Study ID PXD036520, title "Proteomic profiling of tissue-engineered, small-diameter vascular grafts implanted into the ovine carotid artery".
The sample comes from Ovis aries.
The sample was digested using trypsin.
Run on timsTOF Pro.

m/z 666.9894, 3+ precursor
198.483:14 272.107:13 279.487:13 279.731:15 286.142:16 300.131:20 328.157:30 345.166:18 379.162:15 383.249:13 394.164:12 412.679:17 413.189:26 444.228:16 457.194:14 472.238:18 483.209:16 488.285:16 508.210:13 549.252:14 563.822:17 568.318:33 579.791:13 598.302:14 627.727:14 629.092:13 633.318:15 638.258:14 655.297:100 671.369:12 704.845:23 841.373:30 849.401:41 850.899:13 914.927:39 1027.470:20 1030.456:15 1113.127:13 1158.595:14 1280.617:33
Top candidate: AVMSAMKPGVWWPDMHR - fairly high, 90%
PTMs: none; Elemental formula: C90H135N25O21S3; Precursor error: +1.9 ppm; Share of listed intensity explained: 46%; Bond coverage: 7 of 16; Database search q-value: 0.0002
Assigned peaks: 655.297 = y5, 328.157 = y5++, 841.373 = y6, 1027.470 = y7, 1280.617 = y10, 704.845 = y11++, 849.401 = y14++, 914.927 = y15++, 1158.595 = b11, 579.791 = b11++, 412.679 = y6-NH3++, 472.238 = internal VWW